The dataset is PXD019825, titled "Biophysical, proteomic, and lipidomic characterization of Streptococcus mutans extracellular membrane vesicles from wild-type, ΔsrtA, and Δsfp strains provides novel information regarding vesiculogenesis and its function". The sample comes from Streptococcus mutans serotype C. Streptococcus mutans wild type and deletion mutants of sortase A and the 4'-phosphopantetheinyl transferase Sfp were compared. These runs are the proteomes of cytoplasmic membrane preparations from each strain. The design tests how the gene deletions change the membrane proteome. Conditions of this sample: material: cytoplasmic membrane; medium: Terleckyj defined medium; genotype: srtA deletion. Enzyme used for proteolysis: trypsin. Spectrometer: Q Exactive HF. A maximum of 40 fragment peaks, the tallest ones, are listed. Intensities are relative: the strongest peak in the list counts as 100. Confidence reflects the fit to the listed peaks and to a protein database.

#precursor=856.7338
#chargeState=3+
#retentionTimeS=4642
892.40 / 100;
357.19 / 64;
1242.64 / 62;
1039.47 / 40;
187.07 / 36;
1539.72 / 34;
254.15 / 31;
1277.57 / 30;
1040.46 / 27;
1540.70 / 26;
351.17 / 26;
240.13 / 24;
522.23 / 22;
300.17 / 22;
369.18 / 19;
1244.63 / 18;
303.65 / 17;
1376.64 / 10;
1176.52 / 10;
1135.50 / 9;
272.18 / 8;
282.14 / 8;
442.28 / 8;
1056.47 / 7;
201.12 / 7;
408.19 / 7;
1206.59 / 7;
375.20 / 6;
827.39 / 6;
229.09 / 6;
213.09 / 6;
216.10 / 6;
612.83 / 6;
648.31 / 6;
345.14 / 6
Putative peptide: EGISANNTEIYVTHFPC[+57.0215]INC[+57.0215]TK - 90%
Modified residues: carbamidomethylation on C17 and carbamidomethylation on C20
Chemical formula: C110H170N30O37S2
Theoretical neutral mass: 2567.1785 Da
Precursor error: +0.4 ppm
Cleavages seen: 9 of 21
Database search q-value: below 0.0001
Protein's organism: Streptococcus mutans
Measured neutral mass: 2567.180 Da
Marked peaks: 187.07 [b2], 201.12 [internal IS], 216.10 [internal NT], 229.09 [internal NN], 282.14 [b3-H2O], 345.14 [internal NTE], 369.18 [b4-H2O], 408.19 [y3], 522.23 [y4], 892.40 [y7], 1039.47 [y8], 1176.52 [y9], 1277.57 [y10], 1376.64 [y11], 1539.72 [y12]